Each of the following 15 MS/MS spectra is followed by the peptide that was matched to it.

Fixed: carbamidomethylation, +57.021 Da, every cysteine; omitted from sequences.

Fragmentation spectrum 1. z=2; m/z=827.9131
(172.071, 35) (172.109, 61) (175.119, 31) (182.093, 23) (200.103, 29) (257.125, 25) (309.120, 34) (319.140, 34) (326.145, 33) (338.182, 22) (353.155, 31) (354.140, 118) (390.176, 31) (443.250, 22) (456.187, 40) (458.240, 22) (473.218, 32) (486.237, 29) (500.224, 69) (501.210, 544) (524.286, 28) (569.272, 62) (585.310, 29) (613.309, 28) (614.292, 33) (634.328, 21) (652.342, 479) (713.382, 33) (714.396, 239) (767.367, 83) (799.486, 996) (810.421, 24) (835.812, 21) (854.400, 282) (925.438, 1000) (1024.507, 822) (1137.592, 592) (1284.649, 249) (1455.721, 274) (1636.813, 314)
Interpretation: QAGNFLVASDGASVYR
How sure: confident
Mods: none | Molecular formula: C72H111N21O24 | Precursor error: +0.3 ppm | Matched intensity: 72% | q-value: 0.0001
Fragment assignments: 172.07 GN internal, 172.11 a2, 175.12 y1, 182.09 b2-H2O, 200.10 b2, 257.13 b3, 319.14 GNF internal, 338.18 y2, 353.16 b4-H2O, 354.14 b4-NH3, 390.18 AGNF internal, 500.22 b5-H2O, 501.21 b5-NH3, 524.29 y4, 613.31 b6-H2O, 614.29 b6-NH3, 634.33 y6-H2O, 652.34 y6, 767.37 y7, 854.40 y8, 925.44 y9, 1024.51 y10, 1137.59 y11, 1284.65 y12, 1455.72 y14

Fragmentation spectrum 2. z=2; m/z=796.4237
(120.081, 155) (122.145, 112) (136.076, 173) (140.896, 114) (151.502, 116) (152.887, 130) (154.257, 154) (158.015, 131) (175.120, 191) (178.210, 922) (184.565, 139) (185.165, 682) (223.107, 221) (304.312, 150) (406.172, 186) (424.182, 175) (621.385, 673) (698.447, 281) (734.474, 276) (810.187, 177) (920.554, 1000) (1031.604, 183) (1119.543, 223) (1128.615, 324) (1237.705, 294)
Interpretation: EPQSMVWLPVLHR
How sure: fairly confident
Mods: none | Molecular formula: C73H114N20O18S | Precursor error: -0.8 ppm | Matched intensity: 36% | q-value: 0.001
Fragment assignments: 175.12 y1, 424.18 b4-H2O, 621.39 y5, 734.47 y6, 920.55 y7, 1237.71 y10

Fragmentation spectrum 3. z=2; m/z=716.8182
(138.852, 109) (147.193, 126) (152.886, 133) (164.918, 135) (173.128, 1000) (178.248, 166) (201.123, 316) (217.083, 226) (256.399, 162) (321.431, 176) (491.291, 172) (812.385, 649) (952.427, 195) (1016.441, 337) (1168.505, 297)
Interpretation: SLSEGM(ox)SSM(ox)ASSVK
How sure: fairly confident
Mods: oxidation on M6 and oxidation on M9 | Molecular formula: C55H97N15O25S2 | Precursor error: -0.2 ppm | Matched intensity: 64% | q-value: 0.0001
Fragment assignments: 173.13 a2, 201.12 b2, 217.08 SE internal, 491.29 y5, 812.39 y8, 1016.44 y10

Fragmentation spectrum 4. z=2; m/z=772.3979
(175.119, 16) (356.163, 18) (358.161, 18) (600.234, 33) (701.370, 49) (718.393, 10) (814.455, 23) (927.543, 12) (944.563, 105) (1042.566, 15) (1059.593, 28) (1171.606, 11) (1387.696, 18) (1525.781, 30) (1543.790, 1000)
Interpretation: (pyro)-QMIEDLISSVNRR
How sure: fairly confident
Mods: cyclisation to pyroglutamate on the N-terminus | Molecular formula: C64H110N20O22S | Precursor error: -0.8 ppm | Matched intensity: 97% | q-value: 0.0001
Fragment assignments: 175.12 y1, 356.16 b3, 358.16 IED internal, 600.23 b5, 701.37 y6-NH3, 718.39 y6, 814.46 y7-NH3, 927.54 y8-NH3, 944.56 y8, 1042.57 y9-NH3, 1059.59 y9, 1171.61 y10-NH3, 1543.79 p

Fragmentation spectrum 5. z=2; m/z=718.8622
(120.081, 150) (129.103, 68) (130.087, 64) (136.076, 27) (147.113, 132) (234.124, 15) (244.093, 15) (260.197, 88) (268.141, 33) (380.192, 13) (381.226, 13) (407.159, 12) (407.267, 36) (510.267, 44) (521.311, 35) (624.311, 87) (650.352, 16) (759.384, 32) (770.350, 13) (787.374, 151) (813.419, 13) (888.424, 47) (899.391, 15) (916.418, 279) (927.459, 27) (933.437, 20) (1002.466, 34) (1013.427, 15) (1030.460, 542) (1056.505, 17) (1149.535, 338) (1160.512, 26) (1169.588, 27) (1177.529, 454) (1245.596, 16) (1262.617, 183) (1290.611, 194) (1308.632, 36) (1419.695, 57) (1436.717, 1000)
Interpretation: (pyro)-QRIENYENFLK
How sure: confident
Mods: cyclisation to pyroglutamate on the N-terminus | Molecular formula: C65H97N17O20 | Precursor error: +0.2 ppm | Matched intensity: 96% | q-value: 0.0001
Fragment assignments: 120.08 F immonium, 129.10 y1-H2O, 130.09 y1-NH3, 136.08 Y immonium, 147.11 y1, 244.09 EN internal, 260.20 y2, 268.14 b2, 381.23 b3, 407.16 ENY internal, 407.27 y3, 510.27 b4, 521.31 y4, 624.31 b5, 650.35 y5, 759.38 a6, 770.35 b6-NH3, 787.37 b6, 813.42 y6, 888.42 a7, 899.39 b7-NH3, 916.42 b7, 927.46 y7, 1002.47 a8, 1013.43 b8-NH3, 1030.46 b8, 1056.51 y8, 1149.54 a9, 1160.51 b9-NH3, 1169.59 y9, 1177.53 b9, 1262.62 a10, 1290.61 b10, 1436.72 p

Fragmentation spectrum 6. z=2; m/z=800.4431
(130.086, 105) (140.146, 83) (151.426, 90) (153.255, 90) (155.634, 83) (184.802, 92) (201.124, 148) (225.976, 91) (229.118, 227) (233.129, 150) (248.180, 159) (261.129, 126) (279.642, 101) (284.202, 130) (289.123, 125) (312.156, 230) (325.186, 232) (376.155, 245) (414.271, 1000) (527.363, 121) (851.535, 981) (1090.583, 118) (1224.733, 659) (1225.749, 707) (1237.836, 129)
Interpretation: DLM(ox)PYLPNIIPGLK
How sure: fairly confident
Mods: oxidation on M3 | Molecular formula: C75H122N16O20S | Precursor error: -1.6 ppm | Matched intensity: 65% | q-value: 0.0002
Fragment assignments: 130.09 y1-NH3, 201.12 a2, 229.12 b2, 261.13 LM(ox) internal, 312.16 b3-CH4SO, 325.19 LPN internal, 376.16 b3, 414.27 y4, 527.36 y5, 851.54 y8, 1224.73 y11

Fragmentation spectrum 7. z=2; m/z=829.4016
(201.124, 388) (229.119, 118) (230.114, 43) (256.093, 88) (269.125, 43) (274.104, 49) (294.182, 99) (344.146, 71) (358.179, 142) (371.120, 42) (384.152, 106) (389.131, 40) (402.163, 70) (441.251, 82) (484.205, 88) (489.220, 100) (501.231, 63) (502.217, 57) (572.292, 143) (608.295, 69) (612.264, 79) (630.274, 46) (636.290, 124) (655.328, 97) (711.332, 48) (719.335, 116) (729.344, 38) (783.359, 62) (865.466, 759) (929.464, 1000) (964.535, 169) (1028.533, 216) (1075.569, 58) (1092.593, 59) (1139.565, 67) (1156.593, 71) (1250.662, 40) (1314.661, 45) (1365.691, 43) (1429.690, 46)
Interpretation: DIDGTQVPIM(ox)MFFK
How sure: confident
Mods: oxidation on M10 | Molecular formula: C75H116N16O22S2 | Precursor error: -0.3 ppm | Matched intensity: 89% | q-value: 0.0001
Fragment assignments: 201.12 a2, 229.12 b2, 230.11 TQ internal, 256.09 DGT-H2O internal, 274.10 DGT internal, 294.18 y2, 344.15 b3, 358.18 PIM(ox) internal, 402.16 DGTQ internal, 441.25 y3, 484.21 b5-H2O, 489.22 PIM(ox)M internal, 502.22 b5, 572.29 y4, 612.26 b6-H2O, 630.27 b6, 636.29 PIM(ox)MF internal, 655.33 y5-CH4SO, 711.33 b7-H2O, 729.34 b7, 783.36 PIM(ox)MFF internal, 865.47 y7-CH4SO, 929.46 y7, 964.54 y8-CH4SO, 1028.53 y8, 1092.59 y9-CH4SO, 1139.57 y9-NH3, 1156.59 y9, 1250.66 y11-CH4SO, 1314.66 y11, 1365.69 y12-CH4SO, 1429.69 y12

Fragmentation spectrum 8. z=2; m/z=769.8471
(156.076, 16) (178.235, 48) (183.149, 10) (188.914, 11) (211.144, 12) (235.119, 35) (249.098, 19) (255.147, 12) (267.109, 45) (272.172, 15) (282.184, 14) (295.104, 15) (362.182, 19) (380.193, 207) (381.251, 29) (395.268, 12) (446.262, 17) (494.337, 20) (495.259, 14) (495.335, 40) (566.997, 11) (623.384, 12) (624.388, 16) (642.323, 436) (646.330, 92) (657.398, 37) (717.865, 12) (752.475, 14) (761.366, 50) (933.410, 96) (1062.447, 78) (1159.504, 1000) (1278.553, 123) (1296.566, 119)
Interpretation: IEHPEGDDTWSPR
How sure: confident
Mods: none | Molecular formula: C66H95N19O24 | Precursor error: -0.1 ppm | Matched intensity: 71% | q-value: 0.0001
Fragment assignments: 235.12 HP internal, 249.10 EH-H2O internal, 255.15 y2-NH3, 267.11 EH internal, 272.17 y2, 362.18 b3-H2O, 380.19 b3, 646.33 y5, 761.37 y6, 933.41 y8, 1062.45 y9, 1159.50 y10, 1278.55 y11-H2O, 1296.57 y11

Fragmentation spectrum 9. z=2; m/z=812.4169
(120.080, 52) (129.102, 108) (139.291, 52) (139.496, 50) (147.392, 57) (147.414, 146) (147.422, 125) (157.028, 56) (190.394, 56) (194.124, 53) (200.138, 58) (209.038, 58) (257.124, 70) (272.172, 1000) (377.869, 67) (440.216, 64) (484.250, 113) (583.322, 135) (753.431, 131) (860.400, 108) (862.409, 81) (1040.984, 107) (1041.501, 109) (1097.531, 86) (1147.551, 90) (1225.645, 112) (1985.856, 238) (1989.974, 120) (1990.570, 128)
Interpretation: AANAANMQVVAVPDPR
How sure: fairly confident
Mods: none | Molecular formula: C68H114N22O22S | Precursor error: -0.4 ppm | Matched intensity: 46% | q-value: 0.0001
Fragment assignments: 257.12 b3, 272.17 y2, 484.25 y4, 583.32 y5, 753.43 y7, 1041.50 b11, 1225.65 y11

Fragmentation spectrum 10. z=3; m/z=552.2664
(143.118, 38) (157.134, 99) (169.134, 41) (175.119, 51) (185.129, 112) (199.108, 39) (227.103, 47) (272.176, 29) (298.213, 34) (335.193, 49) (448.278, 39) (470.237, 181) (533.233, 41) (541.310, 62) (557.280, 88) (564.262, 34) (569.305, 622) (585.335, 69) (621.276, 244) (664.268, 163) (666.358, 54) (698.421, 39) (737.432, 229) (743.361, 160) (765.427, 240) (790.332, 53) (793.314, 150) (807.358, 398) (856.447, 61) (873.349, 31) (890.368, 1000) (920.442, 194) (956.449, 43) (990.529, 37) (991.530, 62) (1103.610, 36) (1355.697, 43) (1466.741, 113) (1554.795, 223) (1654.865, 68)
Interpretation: RSPEVPVPEMNEDR
How sure: confident
Mods: none | Molecular formula: C68H111N21O25S | Precursor error: -0.4 ppm | Matched intensity: 56% | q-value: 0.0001
Fragment assignments: 175.12 y1, 199.11 PE-CO internal, 227.10 PE internal, 470.24 b4, 533.23 y4, 541.31 a5, 569.31 b5, 664.27 y5, 666.36 b6, 737.43 a7, 765.43 b7, 793.31 y6, 873.35 y7-NH3, 890.37 y7, 991.53 b9

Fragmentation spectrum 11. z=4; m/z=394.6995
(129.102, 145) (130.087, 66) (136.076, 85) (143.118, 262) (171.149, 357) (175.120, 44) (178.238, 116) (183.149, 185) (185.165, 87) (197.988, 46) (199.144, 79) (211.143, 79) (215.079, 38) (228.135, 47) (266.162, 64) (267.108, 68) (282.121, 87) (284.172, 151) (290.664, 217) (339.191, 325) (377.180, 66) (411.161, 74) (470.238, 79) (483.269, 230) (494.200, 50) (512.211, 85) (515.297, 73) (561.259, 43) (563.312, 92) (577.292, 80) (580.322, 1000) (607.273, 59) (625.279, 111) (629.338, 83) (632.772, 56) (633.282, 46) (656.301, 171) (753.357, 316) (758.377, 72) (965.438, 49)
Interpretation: VVLSGHETPGEGEHK
How sure: fairly confident
Mods: none | Molecular formula: C67H106N20O24 | Precursor error: +0.0 ppm | Matched intensity: 32% | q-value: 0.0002
Fragment assignments: 129.10 y1-H2O, 130.09 y1-NH3, 171.15 a2, 199.14 b2, 266.16 y2-H2O, 282.12 SGH internal, 284.17 y2, 377.18 y7^2, 411.16 SGHE internal, 470.24 y4, 656.30 y6, 753.36 y7, 965.44 y9-H2O

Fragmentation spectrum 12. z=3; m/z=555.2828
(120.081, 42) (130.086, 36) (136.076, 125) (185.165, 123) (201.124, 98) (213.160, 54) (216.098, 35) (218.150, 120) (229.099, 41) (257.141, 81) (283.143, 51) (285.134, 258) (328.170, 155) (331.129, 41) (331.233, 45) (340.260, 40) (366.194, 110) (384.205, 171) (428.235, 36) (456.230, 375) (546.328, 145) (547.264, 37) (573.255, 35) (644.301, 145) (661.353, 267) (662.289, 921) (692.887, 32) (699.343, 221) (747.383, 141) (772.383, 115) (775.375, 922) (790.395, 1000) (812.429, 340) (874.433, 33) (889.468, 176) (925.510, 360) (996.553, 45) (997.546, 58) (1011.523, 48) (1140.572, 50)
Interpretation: HFVYDLVEDTNIAK
How sure: confident
Mods: none | Molecular formula: C76H114N18O24 | Precursor error: +0.7 ppm | Matched intensity: 71% | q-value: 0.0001
Fragment assignments: 120.08 F immonium, 130.09 y1-NH3, 136.08 Y immonium, 185.17 LV-CO internal, 201.12 y2-NH3, 213.16 LV internal, 216.10 TN internal, 218.15 y2, 257.14 a2, 285.13 b2, 331.23 y3, 366.19 b3-H2O, 384.21 b3, 546.33 y5, 547.26 b4, 661.35 y6, 662.29 b5, 747.38 a6, 772.38 y7-H2O, 775.38 b6, 790.40 y7, 874.43 b7, 889.47 y8

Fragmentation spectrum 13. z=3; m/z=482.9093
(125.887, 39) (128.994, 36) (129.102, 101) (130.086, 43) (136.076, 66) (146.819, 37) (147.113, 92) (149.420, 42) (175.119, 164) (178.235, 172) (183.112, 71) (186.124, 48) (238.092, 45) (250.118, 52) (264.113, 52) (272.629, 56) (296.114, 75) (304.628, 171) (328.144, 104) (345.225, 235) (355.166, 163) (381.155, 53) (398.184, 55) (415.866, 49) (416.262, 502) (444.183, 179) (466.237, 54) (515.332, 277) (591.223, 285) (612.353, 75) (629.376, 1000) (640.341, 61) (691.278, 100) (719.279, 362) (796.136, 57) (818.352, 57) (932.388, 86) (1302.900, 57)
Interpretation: GRDDM(ox)QVNVAGLR
How sure: confident
Mods: oxidation on M5 | Molecular formula: C57H99N21O21S | Precursor error: +1.1 ppm | Matched intensity: 64% | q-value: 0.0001
Fragment assignments: 175.12 y1, 296.11 b5^2, 345.23 y3, 416.26 y4, 444.18 b4, 515.33 y5, 591.22 b5, 612.35 y6-NH3, 629.38 y6, 719.28 b6, 818.35 b7, 932.39 b8

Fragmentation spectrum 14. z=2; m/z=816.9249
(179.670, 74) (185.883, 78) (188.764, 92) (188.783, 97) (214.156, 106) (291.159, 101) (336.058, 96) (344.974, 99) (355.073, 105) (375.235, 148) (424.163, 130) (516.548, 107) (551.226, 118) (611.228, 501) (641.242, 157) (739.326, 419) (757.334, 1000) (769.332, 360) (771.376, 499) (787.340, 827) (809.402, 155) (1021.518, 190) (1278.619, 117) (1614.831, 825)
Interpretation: QLIEQHLSGHDLSR
How sure: fairly confident
Mods: none | Molecular formula: C69H113N23O23 | Precursor error: -1.7 ppm | Matched intensity: 17% | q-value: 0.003
Fragment assignments: 214.16 a2, 375.24 y3, 771.38 y7, 1021.52 y9, 1278.62 y11

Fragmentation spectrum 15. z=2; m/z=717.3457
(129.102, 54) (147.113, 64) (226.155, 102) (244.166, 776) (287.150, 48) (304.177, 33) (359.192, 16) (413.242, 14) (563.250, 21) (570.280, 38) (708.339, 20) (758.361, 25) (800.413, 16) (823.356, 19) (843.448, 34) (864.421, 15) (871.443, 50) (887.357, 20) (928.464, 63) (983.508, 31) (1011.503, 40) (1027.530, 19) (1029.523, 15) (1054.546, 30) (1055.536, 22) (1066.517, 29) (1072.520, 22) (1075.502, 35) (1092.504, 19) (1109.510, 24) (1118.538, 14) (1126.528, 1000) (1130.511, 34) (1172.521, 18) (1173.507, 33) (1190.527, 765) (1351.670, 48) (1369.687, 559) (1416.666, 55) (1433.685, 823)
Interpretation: FRHESTLGM(ox)DPK
How sure: confident
Mods: oxidation on M9 | Molecular formula: C61H96N18O20S | Precursor error: -0.0 ppm | Matched intensity: 82% | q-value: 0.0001
Fragment assignments: 129.10 y1-H2O, 147.11 y1, 226.16 y2-H2O, 244.17 y2, 287.15 b2-NH3, 304.18 b2, 359.19 y3, 413.24 a3, 563.25 y5, 570.28 b4, 708.34 p-H2O^2, 758.36 b6, 800.41 y8-CH4SO, 843.45 a7, 864.42 y8, 871.44 b7, 928.46 b8, 1011.50 b9-CH4SO, 1066.52 y10-CH4SO, 1075.50 b9, 1126.53 b10-CH4SO, 1130.51 y10, 1172.52 b10-H2O, 1173.51 b10-NH3, 1190.53 b10, 1433.69 p

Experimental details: The study's record names Spodoptera frugiperda and Trichoplusia ni. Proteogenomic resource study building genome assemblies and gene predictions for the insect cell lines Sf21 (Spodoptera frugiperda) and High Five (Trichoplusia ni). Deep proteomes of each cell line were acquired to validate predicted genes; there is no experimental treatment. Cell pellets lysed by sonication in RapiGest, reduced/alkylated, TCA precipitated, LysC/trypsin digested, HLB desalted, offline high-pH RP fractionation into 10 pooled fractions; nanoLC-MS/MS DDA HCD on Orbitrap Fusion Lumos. The digest was prepared with trypsin. Fragment peaks have been charge-reduced to 1+ wherever their charge could be determined.